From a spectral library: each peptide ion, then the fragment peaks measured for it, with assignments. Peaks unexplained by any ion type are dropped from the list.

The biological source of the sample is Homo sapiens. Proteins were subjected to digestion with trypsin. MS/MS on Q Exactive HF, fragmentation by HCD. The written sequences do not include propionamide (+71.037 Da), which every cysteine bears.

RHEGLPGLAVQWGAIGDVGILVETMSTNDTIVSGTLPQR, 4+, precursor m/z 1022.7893
383.206	11% y3-17
400.230	87% y3
430.740	7% b8^2
466.259	18% b9^2
513.317	22% y4
515.794	7% b10^2
579.823	19% b11^2
593.316	32% b5
614.365	11% y5
671.384	54% y6
672.863	16% b12^2
701.373	25% b13^2
736.891	37% b14^2
758.415	89% y7
793.434	24% b15^2
821.942	8% b16^2
857.484	100% y8
860.477	14% b8
879.460	23% b17^2
928.992	18% b18^2
931.513	23% b9
957.506	34% b19^2
970.570	25% y9
1014.045	48% b20^2
1030.582	31% b10
1070.589	37% b21^2
1120.127	19% b22^2
1158.639	32% b11
1184.651	19% b23^2
1186.645	17% y11
1226.165	13% b24-18^2
1235.167	8% b24^2
1300.697	34% y12
1344.710	16% b12
1401.740	19% b13
1472.771	13% b14
1488.771	28% y14
1550.782	12% b30-18^2
1559.795	7% b30^2
1585.858	10% b15
1619.819	7% y15
1720.856	8% y16
1757.914	8% b17
Confidence: 99%

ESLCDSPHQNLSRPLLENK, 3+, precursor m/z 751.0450
189.087	20% a2
199.072	40% b2-18
217.082	44% b2
244.130	21% y2-17
261.156	96% y2
372.189	35% y3-18
641.323	22% y16^3
724.903	52% y12^2
745.036	28% parent-18^3
745.375	55% parent-17^3
764.918	21% y13-17^2
773.430	100% y13^2
816.947	60% y14^2
874.456	97% y15^2
952.973	34% y16-17^2
961.482	99% y16^2
1018.015	31% y17^2
1183.685	24% y10
1311.743	23% y11
Confidence: 99%